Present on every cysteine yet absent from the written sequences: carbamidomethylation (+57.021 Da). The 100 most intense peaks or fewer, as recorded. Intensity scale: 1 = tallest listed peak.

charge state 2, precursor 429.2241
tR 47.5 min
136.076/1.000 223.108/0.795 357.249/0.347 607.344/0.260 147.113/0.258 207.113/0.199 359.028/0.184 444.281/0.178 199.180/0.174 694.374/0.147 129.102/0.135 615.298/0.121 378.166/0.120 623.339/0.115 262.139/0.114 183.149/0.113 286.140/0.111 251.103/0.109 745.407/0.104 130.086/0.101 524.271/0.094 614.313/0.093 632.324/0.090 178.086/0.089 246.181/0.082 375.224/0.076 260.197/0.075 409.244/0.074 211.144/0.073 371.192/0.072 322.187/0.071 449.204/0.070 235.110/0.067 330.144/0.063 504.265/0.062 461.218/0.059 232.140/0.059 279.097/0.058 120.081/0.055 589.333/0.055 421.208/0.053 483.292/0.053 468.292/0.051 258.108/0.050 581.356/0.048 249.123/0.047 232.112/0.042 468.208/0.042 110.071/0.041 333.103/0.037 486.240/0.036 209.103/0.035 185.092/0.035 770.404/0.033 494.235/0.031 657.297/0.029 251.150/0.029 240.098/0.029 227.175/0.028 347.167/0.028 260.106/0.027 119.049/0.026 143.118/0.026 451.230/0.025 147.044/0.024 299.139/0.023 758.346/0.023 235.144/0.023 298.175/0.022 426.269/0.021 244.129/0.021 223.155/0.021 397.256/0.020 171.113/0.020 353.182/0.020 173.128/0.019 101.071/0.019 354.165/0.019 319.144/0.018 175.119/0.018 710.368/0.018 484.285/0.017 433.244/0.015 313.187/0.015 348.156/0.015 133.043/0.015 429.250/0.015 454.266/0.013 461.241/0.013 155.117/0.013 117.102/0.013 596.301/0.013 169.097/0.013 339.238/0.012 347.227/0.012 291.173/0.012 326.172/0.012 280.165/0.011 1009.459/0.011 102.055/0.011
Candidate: SYYSPIK
Certainty: firm, 99%
Modifications: none | Molecular formula: C41H60N8O12 | Calculated monoisotopic mass: 856.4331 Da | Precursor error: +0.7 ppm | Share of listed intensity explained: 49% | Backbone bonds with an ion: 6 of 6 | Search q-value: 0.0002 | Order not shown by the fragments: none
What each peak is: 129.102 y1-H2O, 130.086 y1-NH3, 136.076 Imm-Y, 147.113 y1, 183.149 internal PI-CO, 185.092 internal SP, 211.144 internal PI, 223.108 a2, 251.103 b2, 260.197 y2, 280.165 internal SPI-H2O, 298.175 internal SPI, 330.144 internal YSP-H2O, 339.238 y3-H2O, 348.156 internal YSP, 357.249 y3, 426.269 y4-H2O, 444.281 y4, 461.241 internal YSPI, 589.333 y5-H2O, 607.344 y5, 770.404 y6

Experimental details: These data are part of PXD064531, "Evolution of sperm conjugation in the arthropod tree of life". Experimental condition: organism: Cuerna striata; material: spermatostyles (pooled from several males); extract: SDS-PAGE gel slice, in-gel tryptic digest; fraction: gel slice 3. Cleaved with trypsin. Spectra were acquired on Orbitrap Fusion Lumos.